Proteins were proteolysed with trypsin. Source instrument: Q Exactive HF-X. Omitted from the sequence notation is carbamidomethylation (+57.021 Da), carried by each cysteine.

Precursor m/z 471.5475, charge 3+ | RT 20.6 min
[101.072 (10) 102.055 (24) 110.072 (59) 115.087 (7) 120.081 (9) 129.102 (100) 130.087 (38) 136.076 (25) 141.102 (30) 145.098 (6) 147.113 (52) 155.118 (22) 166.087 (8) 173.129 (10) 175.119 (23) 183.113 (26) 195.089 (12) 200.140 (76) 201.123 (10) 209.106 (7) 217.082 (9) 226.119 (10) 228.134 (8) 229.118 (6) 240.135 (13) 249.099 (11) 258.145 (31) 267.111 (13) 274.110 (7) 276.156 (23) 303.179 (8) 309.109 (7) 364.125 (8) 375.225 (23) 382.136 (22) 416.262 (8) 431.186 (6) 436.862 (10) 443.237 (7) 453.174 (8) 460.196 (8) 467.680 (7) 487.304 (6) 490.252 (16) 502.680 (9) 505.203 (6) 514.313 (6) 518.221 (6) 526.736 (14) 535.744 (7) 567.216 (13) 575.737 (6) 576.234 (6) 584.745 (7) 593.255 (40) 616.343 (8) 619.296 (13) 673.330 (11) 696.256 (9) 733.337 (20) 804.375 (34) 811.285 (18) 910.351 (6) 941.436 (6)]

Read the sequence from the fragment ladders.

In neutral form, the 3+ precursor at m/z 471.5475 has a mass of 1411.621 Da.

Starting from water plus a proton (19.018), the y series reads from the C-terminus:
y1 147.113: +128.095 = K
y2 276.156: +129.043 = E
y3 375.225: +99.069 = V
y4 490.252: +115.027 = D
y5 619.296: +129.044 = E
y6 733.337: +114.041 = N
y7 804.375: +71.038 = A
y8 941.436: +137.061 = H
Last y -> MH+ (whole peptide): 471.19 = a gap, not read here

These singly charged ions give only part of the sequence: [gap 471.19]HANEDVEK.

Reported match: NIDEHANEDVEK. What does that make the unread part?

NIDE weighs 471.197, for the gap of 471.19.
Calculated mass 1411.622 Da; observed 1411.621 Da.

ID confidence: high
Fragment ions: y_1-H2O = 129.102, a_2 = 200.140, Imm-H = 110.072, y_1 = 147.113, y_10 2+ = 593.255, y_1-NH3 = 130.087, y_7 = 804.375, y_2-H2O = 258.145, Imm-E = 102.055, y_3 = 375.225, y_2 = 276.156, internal-DEH = 382.136, y_6 = 733.337, y_4 = 490.252, y_9-H2O 2+ = 526.736, internal-EH = 267.111, y_5 = 619.296, internal-EH-H2O = 249.099, internal-ID-CO = 201.123, b_2 = 228.134, internal-DEH-H2O = 364.125, internal-DEHA = 453.174, y_10-NH3 2+ = 584.745, y_9 2+ = 535.744, y_8 = 941.436, internal-ID = 229.118